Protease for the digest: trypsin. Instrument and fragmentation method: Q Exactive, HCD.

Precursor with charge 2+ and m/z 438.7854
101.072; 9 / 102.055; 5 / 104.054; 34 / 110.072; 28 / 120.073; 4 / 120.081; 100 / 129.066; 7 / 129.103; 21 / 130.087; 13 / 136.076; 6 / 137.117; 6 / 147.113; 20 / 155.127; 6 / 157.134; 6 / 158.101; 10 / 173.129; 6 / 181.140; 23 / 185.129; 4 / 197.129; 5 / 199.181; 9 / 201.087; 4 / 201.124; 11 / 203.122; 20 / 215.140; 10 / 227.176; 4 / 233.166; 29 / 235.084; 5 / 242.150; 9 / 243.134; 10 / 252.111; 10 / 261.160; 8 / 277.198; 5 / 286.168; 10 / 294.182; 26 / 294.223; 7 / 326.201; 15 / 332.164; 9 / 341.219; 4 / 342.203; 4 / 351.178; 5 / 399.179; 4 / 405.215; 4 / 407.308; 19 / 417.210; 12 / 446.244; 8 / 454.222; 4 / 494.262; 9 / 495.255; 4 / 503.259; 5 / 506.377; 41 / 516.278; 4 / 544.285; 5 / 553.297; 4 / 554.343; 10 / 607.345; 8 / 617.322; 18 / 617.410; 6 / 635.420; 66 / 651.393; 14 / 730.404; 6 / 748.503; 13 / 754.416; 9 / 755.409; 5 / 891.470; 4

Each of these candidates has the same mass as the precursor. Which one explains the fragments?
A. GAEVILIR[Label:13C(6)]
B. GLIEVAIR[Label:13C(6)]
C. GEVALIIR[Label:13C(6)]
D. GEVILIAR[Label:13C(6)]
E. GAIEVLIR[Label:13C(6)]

E. Ion matches (b and y): 5 for A, 2 for B, 3 for C, 1 for D and 8 for E.

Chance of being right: 99%
Marked peaks:
ion	m/z
a2	101.072
Imm-E	102.055
b2	129.066
y1	181.140
b3	242.150
y2-NH3	277.198
y2	294.223
internal IEV	342.203
y3	407.308
y4	506.377
y5-H2O	617.410
y5	635.420
y6	748.503